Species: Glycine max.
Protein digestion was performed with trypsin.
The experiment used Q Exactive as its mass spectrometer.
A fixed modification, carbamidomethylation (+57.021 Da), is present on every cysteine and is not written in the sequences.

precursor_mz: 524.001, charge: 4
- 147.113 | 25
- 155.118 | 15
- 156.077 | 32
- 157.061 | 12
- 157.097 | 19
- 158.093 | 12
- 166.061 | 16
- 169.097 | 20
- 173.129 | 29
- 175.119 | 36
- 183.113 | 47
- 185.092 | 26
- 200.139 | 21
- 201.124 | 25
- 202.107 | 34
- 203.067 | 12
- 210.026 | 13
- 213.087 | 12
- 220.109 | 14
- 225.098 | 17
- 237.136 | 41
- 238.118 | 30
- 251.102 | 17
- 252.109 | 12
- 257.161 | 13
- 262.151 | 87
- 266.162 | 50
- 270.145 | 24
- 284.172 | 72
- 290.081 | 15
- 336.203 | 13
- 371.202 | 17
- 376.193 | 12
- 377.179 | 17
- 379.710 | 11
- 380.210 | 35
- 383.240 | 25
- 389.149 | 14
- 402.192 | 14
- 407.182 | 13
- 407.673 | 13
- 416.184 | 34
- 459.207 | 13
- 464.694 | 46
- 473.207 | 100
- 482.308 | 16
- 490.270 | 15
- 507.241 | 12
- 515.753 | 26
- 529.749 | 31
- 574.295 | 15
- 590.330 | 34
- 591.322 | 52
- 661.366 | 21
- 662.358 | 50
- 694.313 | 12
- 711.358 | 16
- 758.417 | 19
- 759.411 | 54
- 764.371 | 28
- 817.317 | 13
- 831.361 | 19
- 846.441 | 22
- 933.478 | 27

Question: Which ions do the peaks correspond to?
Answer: 473.207 b8^2 | 284.172 y2 | 266.162 y2-H2O | 183.113 b2-NH3 | 464.694 b8-NH3^2 | 416.184 b7^2 | 529.749 b9^2 | 147.113 y1 | 383.240 y3 | 200.139 b2 | 831.361 b7 | 482.308 y4 | 389.149 internal-CEV | 407.673 b7-NH3^2 | 336.203 internal-VVH | 407.182 b7-H2O^2

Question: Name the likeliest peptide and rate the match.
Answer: KADYESHNLYTCEVVHK (almost certain, 99%)

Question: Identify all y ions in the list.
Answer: y1, y2, y3 and y4.

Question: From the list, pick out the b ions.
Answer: b2, b7, b8 and b9.

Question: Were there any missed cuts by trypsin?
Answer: 1, after K1.

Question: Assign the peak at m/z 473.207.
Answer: The ion at m/z 473.207 is b8^2, corresponding to the first 8 residues (KADYESHN), charge 2+.